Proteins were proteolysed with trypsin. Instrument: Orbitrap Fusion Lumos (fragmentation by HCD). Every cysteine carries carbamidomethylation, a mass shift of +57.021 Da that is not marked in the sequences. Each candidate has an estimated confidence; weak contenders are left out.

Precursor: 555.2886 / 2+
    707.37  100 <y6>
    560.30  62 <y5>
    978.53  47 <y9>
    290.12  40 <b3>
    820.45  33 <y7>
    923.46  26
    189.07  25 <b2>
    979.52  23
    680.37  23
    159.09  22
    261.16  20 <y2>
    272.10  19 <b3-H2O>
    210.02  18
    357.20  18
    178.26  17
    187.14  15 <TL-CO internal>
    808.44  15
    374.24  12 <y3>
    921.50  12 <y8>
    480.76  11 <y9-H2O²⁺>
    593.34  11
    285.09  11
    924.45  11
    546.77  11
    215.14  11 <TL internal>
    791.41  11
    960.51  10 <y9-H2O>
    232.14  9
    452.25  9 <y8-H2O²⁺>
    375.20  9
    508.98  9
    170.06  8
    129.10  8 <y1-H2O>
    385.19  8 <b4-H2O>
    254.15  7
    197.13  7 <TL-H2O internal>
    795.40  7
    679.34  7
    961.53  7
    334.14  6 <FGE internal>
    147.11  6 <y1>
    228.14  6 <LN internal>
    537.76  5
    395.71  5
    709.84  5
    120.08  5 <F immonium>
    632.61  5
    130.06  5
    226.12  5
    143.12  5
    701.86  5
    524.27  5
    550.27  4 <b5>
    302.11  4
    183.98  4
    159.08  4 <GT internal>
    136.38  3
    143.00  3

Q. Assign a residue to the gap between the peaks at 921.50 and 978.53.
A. Here the gap is 57.03, a match for glycine (G) with its residue mass of 57.02.

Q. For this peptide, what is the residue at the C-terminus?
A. The residue is lysine (K).

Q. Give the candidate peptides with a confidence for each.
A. MGTLFGELNK [very strong, 99%]

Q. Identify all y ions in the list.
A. y1, y2, y3, y5, y6, y7, y8 and y9.

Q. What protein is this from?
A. Uncharacterized protein FAM241A (Fam241a, Q9CZL2), residues 70 to 79 (shared; other genes: 1).

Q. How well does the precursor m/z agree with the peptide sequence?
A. Error in ppm: +3.6 (calculated m/z 555.2866).